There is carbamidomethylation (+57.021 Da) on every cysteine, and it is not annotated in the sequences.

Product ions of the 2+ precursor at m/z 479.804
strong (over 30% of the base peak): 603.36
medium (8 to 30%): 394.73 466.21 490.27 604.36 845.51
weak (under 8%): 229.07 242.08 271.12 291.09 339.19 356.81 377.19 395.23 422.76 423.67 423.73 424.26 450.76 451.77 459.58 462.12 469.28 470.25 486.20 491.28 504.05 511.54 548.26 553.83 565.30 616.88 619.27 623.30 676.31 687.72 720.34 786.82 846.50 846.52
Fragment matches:
377.19 y(3) +TTR
490.27 y(4) +L
603.36 y(5) +L
845.51 y(6) +K[GG]
469.28 b(3) +LK[GG]L
339.19 b(2)-NH3
565.30 b(4)-NH3
491.28 y(4) iso1
604.36 y(5) iso1
846.50 y(6) iso1
Possible identities: {"LK[GG]LLTTR": 0.99}
Modified residues: a diglycine remnant of ubiquitin on K2 | Theoretical neutral mass: 957.5971 Da | Matched intensity: 57% | Measured neutral mass: 957.593 Da

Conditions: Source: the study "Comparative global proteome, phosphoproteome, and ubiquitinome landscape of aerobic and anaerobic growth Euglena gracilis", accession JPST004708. Species: Euglena gracilis. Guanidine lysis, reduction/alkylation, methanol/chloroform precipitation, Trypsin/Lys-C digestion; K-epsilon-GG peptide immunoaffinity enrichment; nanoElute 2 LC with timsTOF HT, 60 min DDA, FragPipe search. Conditions of this sample: strain: NIES-48; material: cells; treatment: aerobic; medium: nitrogen-free modified Cramer-Myers medium pH 3.5; extract: K-epsilon-GG ubiquitin remnant peptide enrichment; method: timsTOF HT, 60 min gradient, DDA. Digestion enzyme: trypsin. Low-resolution MS/MS; allow 0.5 m/z on fragment masses.